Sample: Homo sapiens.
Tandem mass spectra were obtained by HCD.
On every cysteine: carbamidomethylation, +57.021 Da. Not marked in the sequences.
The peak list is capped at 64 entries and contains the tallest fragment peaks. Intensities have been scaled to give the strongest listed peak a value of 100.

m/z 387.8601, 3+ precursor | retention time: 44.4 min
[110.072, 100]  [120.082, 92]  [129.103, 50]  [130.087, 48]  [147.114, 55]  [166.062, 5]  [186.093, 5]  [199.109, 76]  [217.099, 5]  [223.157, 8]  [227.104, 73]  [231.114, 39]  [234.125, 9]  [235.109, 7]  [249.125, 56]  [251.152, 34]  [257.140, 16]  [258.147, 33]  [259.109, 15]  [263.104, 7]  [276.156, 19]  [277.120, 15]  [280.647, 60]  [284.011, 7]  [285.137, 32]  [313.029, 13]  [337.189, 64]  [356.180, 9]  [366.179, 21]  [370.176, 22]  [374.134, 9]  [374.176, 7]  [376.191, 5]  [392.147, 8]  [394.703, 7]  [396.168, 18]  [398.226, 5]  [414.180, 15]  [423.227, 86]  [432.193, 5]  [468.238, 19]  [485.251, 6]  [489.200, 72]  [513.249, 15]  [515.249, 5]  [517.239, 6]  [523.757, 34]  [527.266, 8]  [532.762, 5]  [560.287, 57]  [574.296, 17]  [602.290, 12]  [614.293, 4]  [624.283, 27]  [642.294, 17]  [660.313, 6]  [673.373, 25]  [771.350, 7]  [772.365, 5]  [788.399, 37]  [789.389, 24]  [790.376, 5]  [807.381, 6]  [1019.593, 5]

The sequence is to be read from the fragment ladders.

The precursor's neutral mass is 1160.558 Da, given m/z 387.8601 and charge 3+.

y fragments, read from the C-terminus, starting with one water and one proton (19.018):
y1 147.114: +128.096 = K
y2 276.156: +129.042 = E
y3 423.227: +147.071 = F
y4 560.287: +137.060 = H
y5 673.373: +113.086 = L/I
y6 788.399: +115.026 = D
Between the last y ion and the whole peptide (MH+): 373.17 = residues not identified by this step

The b-ion series, read from the N-terminus, with a start of 1.007 (one proton):
b2 227.104: +226.097 = a gap that fits E + P (order open)
b3 374.176: +147.072 = F
b4 489.200: +115.024 = D
b5 602.290: +113.090 = L/I

Reading, N- to C-terminus: <gap 226.097>FDLHFEK (unresolved stretches are given as masses). Read L as L or I.

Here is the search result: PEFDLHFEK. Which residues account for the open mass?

Gap 226.097 -> PE (226.095)
Total: 1160.550 Da calculated, 1160.558 Da from the precursor.

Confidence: 99%
Assigned peaks: 147.11 [y1+ +K], 276.16 [y2+ +E], 423.23 [y3+ +F], 560.29 [y4+ +H], 280.65 [y4++], 673.37 [y5+ +L], 337.19 [y5++], 788.40 [y6+ +D], 394.70 [y6++], 468.24 [y7++ +F], 532.76 [y8++ +E], 227.10 [b2+ +PE], 374.18 [b3+ +F], 489.20 [b4+ +D], 602.29 [b5+ +L], 370.18 [b6++ +H], 129.10 [y1-H2O+], 130.09 [y1-NH3+], 258.15 [y2-H2O+], 523.76 [y8-H2O++], 199.11 [a2+], 223.16 [int. LH-CO], 235.11 [int. FD-CO], 249.13 [int. EF-CO], 251.15 [int. LH], 257.14 [int. HF-CO], 259.11 [int. EF-H2O], 263.10 [int. FD], 277.12 [int. EF], 285.14 [int. HF], 366.18 [int. DLH], 376.19 [int. FDL], 392.15 [int. EFD], 396.17 [int. HFE-H2O], 414.18 [int. HFE], 513.25 [int. FDLH], 527.27 [int. LHFE], 110.07 [immonium H], 120.08 [immonium F]